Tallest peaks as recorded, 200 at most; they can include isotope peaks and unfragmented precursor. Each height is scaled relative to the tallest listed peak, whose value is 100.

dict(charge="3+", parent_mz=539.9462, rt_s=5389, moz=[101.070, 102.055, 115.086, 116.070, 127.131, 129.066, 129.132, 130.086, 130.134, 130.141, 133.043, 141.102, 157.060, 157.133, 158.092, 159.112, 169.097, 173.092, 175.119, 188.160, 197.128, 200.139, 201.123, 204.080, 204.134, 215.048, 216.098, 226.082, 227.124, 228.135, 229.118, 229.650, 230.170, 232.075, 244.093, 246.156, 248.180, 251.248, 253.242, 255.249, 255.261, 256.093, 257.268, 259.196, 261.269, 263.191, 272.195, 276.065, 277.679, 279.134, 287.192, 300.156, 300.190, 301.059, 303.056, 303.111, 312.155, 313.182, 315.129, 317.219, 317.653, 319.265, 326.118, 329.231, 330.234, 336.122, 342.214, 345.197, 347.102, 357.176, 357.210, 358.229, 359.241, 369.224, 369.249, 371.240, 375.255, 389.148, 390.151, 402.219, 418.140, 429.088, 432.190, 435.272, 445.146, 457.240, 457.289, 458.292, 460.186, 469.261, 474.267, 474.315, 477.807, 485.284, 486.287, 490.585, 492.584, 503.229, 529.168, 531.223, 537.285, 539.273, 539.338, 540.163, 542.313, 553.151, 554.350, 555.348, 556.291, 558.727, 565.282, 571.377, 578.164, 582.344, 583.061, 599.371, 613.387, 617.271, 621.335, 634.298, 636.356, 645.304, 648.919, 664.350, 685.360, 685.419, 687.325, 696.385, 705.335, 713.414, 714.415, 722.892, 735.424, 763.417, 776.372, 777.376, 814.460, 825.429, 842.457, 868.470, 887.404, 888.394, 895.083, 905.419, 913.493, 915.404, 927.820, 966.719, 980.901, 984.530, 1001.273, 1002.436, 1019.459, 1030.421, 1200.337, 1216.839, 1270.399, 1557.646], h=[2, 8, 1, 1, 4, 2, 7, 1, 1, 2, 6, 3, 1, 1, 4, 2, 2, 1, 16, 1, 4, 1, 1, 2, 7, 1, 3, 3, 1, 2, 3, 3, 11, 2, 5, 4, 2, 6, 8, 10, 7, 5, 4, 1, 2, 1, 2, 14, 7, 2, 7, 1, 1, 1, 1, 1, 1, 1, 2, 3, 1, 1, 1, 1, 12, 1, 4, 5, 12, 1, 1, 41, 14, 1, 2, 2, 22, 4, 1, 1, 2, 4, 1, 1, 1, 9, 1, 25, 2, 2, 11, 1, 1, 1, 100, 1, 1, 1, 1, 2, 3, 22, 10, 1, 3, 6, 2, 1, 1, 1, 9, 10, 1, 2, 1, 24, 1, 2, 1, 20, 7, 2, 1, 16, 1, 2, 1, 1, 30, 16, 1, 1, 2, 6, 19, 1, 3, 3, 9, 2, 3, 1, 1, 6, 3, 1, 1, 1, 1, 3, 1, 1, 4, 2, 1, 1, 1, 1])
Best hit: [+229.1629]-GAQINEAAC[+57.0215]DLAR, probability 99%
PTMs: a TMT 6/10/11-plex tag on the N-terminus and carbamidomethylation on C9; Share of listed intensity explained: 67%; Cleavages seen: 12 of 12; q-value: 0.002; Precursor neutral mass: 1616.817 Da; Termini: one end was not made by the enzyme
Peak assignments: y1 +R = 175.119; y2 +A = 246.156; y3 +L = 359.241; y4 +D = 474.267; y5 +C[+57.0215] = 634.298; y5^2 = 317.653; y6 +A = 705.335; y7 +A = 776.372; y8 +E = 905.419; y9 +N = 1019.459; b1 +[+229.1629]-G = 287.192; b2 +A = 358.229; b3 +Q = 486.287; b4 +I = 599.371; b5 +N = 713.414; b6 +E = 842.457; b7 +A = 913.493; b8 +A = 984.530; y1-NH3 = 158.092; y3-NH3 = 342.214; y4-NH3 = 457.240; y5-NH3 = 617.271; y6-H2O = 687.325; y8-H2O = 887.404; y8-NH3 = 888.394; y9-NH3 = 1002.436; b3-NH3 = 469.261; b4-NH3 = 582.344; b5-NH3 = 696.385; b6-NH3 = 825.429; a1 = 259.196; a2 = 330.234; a3 = 458.292; a4 = 571.377; a5 = 685.419; a6 = 814.460; internal IN-CO = 200.139; internal DL-CO = 201.123; internal AC[+57.0215]-CO = 204.080; internal NE-CO = 216.098; internal NE-H2O = 226.082; internal IN = 228.135; internal DL = 229.118; internal AC[+57.0215] = 232.075; internal NE = 244.093; internal C[+57.0215]D = 276.065; internal DLA = 300.156; internal AAC[+57.0215] = 303.111; internal NEA = 315.129; internal AC[+57.0215]D = 347.102; internal INE = 357.176; internal C[+57.0215]DL = 389.148; internal AAC[+57.0215]D = 418.140; internal AC[+57.0215]DL = 460.186; immonium Q = 101.070; immonium E = 102.055; immonium C(cam) = 133.043; intact tag = 230.170; reporter = 127.131; reporter = 129.132; reporter = 130.134; reporter = 130.141; internal C[+57.0215]DL 13C = 390.151; b5 13C = 714.415; y7 13C = 777.376

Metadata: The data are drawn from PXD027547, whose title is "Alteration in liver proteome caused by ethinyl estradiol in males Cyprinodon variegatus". The sample was obtained from Cyprinodon variegatus. Sample details: run type: fraction series; material: liver; sex: male; TMT mix: 5 ethinyl estradiol 100 ng/L pools and 5 solvent control (DMSO) pools; time: 7 days exposure. The peptides come from proteins digested with trypsin. The instrument used was LTQ Orbitrap Elite.